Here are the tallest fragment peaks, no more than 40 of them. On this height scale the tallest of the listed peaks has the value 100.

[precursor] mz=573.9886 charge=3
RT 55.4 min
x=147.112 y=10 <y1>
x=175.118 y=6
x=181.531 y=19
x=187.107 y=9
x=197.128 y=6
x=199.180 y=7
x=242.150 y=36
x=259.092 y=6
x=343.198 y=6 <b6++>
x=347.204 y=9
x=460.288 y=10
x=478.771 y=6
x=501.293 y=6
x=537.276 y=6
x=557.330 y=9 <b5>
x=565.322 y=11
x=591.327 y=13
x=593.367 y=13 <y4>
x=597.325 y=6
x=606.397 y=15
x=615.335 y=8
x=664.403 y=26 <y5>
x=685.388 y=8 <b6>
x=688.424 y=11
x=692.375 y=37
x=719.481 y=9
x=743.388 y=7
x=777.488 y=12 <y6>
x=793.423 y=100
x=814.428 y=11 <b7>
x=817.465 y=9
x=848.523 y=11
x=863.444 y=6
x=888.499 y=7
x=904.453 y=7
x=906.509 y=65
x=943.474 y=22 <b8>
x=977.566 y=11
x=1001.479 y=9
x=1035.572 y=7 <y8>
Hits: {"KVESLQEEIAFLK(+58.01)K": 0.60, "K(+58.01)VESLQEEIAFLKK": 0.10}
Too few site-determining ions to place the modification firmly.

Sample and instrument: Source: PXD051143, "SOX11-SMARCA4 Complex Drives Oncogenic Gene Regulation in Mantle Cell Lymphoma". The sample comes from Homo sapiens. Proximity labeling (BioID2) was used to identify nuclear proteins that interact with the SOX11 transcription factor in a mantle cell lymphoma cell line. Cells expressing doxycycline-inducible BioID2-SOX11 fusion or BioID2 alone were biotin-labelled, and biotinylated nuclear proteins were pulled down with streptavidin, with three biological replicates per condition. Recorded for this sample: strain: JVM2; material: nuclear protein extract; genotype: BioID2 only (control); treatment: doxycycline 0.1 ug/mL and biotin 50 uM; time: 24 h; extract: streptavidin pull-down of biotinylated proteins. Proteins were proteolysed with trypsin. Recorded with HCD fragmentation (instrument: Orbitrap Fusion Lumos).